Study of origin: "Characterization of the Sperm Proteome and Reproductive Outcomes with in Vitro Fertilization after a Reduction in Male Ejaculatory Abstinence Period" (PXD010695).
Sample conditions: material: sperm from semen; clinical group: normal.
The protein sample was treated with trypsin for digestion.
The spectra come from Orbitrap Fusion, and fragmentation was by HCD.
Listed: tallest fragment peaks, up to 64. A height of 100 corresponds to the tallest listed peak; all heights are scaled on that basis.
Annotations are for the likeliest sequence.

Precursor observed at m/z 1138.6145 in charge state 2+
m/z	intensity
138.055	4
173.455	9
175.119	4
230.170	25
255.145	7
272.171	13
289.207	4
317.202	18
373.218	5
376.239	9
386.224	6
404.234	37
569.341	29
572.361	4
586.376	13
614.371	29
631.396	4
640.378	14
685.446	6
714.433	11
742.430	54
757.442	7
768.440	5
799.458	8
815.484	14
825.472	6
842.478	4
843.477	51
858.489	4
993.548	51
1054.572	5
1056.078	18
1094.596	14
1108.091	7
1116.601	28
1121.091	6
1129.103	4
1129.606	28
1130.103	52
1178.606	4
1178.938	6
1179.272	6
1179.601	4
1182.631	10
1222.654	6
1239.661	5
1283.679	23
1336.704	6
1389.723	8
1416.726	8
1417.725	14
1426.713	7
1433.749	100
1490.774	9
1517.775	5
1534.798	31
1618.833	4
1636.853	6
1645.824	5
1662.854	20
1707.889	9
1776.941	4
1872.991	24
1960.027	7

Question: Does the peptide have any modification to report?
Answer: Yes, as follows: a TMT 6/10/11-plex tag on the N-terminus.

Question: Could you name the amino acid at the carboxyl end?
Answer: Residue: arginine (R).

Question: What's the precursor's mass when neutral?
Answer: 2275.214 Da, which is the difference m/z − 1.00728 multiplied by 2.

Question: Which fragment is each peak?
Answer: 175.119 -> y1; 272.171 -> y2; 373.218 -> y3; 569.341 -> y5; 640.378 -> y6; 768.440 -> y7; 993.548 -> y9; 1094.596 -> y10; 1222.654 -> y11; 1336.704 -> y12; 1433.749 -> y13; 1534.798 -> y14; 1662.854 -> y15; 1872.991 -> y17; 1960.027 -> y18; 317.202 -> b1; 404.234 -> b2; 614.371 -> b4; 742.430 -> b5; 843.477 -> b6; 1054.572 -> b8; 1182.631 -> b9; 1283.679 -> b10; 1636.853 -> b13; 1707.889 -> b14; 255.145 -> y2-NH3; 1416.726 -> y13-NH3; 1517.775 -> y14-NH3; 1645.824 -> y15-NH3; 386.224 -> b2-H2O; 825.472 -> b6-H2O; 1490.774 -> b12-H2O; 1618.833 -> b13-H2O; 289.207 -> a1; 376.239 -> a2; 586.376 -> a4; 714.433 -> a5; 815.484 -> a6; 1129.606 -> parent-H2O++; 1130.103 -> parent-NH3++; 230.170 -> whole tag; 1417.725 -> y13-NH3 M+1

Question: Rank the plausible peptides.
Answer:
* [TMT6plex]-SSPIQTPNQTPQQAPVTPR: very strong

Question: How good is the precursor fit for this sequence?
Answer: The calculated m/z comes out at 1138.6135, for an error of +0.9 ppm.

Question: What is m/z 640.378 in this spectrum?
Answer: m/z: 640.378 | Ion: y6 | Description: the last 6 residues (APVTPR), charge 1+

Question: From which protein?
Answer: Dynein light chain Tctex-type protein 2 (DYNLT2, Q8IZS6), residues 10 to 28.

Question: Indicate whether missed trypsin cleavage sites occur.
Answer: No missed sites.